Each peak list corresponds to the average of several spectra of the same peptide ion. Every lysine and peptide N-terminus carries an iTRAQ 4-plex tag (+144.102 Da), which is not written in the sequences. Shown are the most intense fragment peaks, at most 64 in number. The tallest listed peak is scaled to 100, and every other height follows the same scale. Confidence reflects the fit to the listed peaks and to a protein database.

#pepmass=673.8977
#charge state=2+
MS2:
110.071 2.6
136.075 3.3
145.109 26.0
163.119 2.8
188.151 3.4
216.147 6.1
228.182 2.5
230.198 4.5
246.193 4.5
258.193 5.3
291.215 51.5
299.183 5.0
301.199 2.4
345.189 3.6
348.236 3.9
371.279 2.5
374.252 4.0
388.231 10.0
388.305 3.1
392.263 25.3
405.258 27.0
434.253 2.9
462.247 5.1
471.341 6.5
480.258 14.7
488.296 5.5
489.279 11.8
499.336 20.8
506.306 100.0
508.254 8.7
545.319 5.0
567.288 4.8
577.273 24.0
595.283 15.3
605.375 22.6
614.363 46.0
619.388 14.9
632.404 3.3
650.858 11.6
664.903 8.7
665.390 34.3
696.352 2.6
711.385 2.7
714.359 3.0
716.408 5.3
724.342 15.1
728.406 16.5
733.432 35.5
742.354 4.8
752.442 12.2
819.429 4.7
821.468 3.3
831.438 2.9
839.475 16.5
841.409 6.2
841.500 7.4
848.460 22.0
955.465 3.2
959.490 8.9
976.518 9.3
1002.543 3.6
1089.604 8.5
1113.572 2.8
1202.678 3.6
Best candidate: LLQDNITNK (prob. 0.99)
Formula: C53[13C]6H103N15[15N]2O18; Theoretical neutral mass: 1345.7809 Da; Intensity explained: 62%; Stretches of unproven order: none
Explained peaks: 506.306 y3 | 291.215 y1 | 614.363 b4 | 733.432 y5 | 665.390 p-NH3^2 | 405.258 y2 | 145.109 cleaved tag | 848.460 y6 | 499.336 b3 | 728.406 b5 | 619.388 y4 | 489.279 y3-NH3 | 388.231 y2-NH3 | 976.518 y7 | 959.490 y7-NH3 | 1089.604 y8 | 471.341 a3 | 488.296 y3-H2O | 258.193 b1 | 716.408 y5-NH3 | 230.198 a1 | 831.438 y6-NH3 | 711.385 b5-NH3 | 371.279 b2

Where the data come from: Organism: Plasmodium falciparum. Fragmentation | HCD.